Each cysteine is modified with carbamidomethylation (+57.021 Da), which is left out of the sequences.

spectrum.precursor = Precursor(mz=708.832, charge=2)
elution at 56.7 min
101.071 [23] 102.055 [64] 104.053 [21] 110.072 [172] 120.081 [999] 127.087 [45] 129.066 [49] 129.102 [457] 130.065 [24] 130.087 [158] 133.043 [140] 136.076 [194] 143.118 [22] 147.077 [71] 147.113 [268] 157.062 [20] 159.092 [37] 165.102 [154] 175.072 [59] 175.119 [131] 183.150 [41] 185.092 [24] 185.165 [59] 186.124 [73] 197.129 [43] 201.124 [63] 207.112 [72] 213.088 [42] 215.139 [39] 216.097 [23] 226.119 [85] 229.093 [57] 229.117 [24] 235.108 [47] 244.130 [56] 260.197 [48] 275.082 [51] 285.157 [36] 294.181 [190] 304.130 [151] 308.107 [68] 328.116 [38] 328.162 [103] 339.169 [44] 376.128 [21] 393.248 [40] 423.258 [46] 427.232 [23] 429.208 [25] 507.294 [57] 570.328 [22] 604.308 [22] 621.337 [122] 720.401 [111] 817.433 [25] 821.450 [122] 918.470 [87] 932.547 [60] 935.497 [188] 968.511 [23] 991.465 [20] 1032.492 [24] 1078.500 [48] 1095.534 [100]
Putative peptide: SSFCNTVNNVFK - very high
Chemical formula: C61H93N17O20S
Calculated monoisotopic mass: 1415.6503 Da
Matched intensity: 69%
Bonds covered: 10 of 11
Protein's organism: Dreissena polymorpha
Order taken from the database: none
Peak labels: {"147.113": "y1", "294.181": "y2", "393.248": "y3", "507.294": "y4", "621.337": "y5", "720.401": "y6", "821.450": "y7", "935.497": "y8", "1095.534": "y9", "175.072": "b2", "129.102": "y1-18", "130.087": "y1-17", "604.308": "y5-17", "918.470": "y8-17", "1078.500": "y9-17", "157.062": "b2-18", "304.130": "b3-18", "147.077": "a2", "201.124": "internal-TV", "207.112": "internal-SF-28", "216.097": "internal-NT", "229.093": "internal-NN", "235.108": "internal-SF", "275.082": "internal-CN", "308.107": "internal-FC", "328.162": "internal-VNN", "376.128": "internal-CNT", "427.232": "internal-VNNV", "429.208": "internal-NTVN", "120.081": "immonium F", "133.043": "immonium C(cam)"}

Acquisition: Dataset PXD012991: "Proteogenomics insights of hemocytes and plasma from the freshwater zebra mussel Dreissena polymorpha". Sample: Dreissena polymorpha. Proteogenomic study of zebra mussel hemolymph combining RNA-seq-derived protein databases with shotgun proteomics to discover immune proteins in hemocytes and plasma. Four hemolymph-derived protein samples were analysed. The peptides come from proteins digested with trypsin. The measurements were made on Q Exactive.